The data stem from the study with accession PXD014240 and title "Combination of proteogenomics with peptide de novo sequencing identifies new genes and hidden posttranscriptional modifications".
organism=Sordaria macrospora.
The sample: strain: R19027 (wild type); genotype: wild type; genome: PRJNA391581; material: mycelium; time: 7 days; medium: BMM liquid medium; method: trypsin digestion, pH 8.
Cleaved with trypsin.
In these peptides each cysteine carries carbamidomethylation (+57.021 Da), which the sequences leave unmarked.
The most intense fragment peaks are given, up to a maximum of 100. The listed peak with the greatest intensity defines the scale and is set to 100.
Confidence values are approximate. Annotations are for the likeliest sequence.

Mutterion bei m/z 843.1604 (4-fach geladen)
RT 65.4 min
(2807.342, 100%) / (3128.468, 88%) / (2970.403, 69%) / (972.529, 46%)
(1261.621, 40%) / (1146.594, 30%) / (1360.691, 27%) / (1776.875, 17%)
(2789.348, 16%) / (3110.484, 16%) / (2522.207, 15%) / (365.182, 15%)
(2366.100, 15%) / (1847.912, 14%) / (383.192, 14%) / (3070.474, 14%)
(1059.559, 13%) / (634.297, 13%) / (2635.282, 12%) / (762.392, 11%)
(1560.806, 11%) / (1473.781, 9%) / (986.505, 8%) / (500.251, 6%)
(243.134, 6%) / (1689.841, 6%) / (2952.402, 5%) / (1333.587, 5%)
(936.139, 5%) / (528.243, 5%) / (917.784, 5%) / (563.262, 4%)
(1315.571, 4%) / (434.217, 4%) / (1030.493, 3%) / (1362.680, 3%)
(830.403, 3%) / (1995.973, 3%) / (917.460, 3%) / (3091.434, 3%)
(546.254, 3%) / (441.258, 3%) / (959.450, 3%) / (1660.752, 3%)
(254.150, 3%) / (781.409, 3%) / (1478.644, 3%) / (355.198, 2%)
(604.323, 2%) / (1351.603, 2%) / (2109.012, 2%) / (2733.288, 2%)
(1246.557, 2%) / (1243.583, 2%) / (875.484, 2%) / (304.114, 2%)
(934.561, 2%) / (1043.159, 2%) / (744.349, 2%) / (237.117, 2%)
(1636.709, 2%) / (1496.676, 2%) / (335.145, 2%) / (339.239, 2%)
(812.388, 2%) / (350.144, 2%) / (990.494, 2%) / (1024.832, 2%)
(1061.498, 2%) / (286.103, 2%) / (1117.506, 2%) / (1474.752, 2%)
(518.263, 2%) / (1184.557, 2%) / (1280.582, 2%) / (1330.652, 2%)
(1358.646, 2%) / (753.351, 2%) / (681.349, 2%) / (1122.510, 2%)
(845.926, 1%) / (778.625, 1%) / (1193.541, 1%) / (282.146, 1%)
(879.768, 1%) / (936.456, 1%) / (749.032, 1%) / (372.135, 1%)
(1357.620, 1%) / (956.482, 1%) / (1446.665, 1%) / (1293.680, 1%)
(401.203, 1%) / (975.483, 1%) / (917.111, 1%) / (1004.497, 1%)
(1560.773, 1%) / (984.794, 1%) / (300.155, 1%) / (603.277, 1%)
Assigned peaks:
ion	m/z
b(26)	2807.342
y(8)	972.529
b(11)	1261.621
y(10)	1146.594
y(12)	1360.691
y(16)	1776.875
b(26)-H2O	2789.348
y(28)-NH3	3110.484
y(22)	2522.207
y(21)	2366.100
y(17)	1847.912
b(4)-H2O	383.192
y(27)	3070.474
y(9)	1059.559
y(5)	634.297
y(23)	2635.282
y(6)	762.392
y(14)	1560.806
y(13)	1473.781
b(9)-H2O	986.505
b(2)	243.134
y(15)	1689.841
y(26)-NH3	2952.402
y(25)^3+	936.139
y(4)	563.262
y(3)	434.217
b(8)-H2O	830.403
b(5)-H2O	546.254
int(GNLR)	441.258
b(19)	2109.012
b(11)-H2O	1243.583
y(7)	875.484
int(SES)	304.114
y(28)^3+	1043.159
y(2)	335.145
int(PLK)	339.239
y(26)^3+	990.494
int(SES-H2O)	286.103
b(13)-NH3^2+	753.351
b(3)-H2O	282.146
b(26)^3+	936.456
int(PCN)	372.135
b(12)-H2O	1357.620
b(4)	401.203
y(24)^3+	917.111
b(9)	1004.497
b(3)	300.155
b(6)-H2O	603.277
Putative IDs:
1. ELGTYGNLRPCNFASESLVDSSPLKAEVCR, 99%
Formula: C143H229N41O49S2 | Calculated monoisotopic mass: 3368.6129 Da | Share of listed intensity explained: 64% | Bonds covered: 25 of 29 | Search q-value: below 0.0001 | Measured neutral mass: 3368.612 Da | Residues whose order the peaks leave open: E1-L2, P10-C11, N12-F13, C29-R30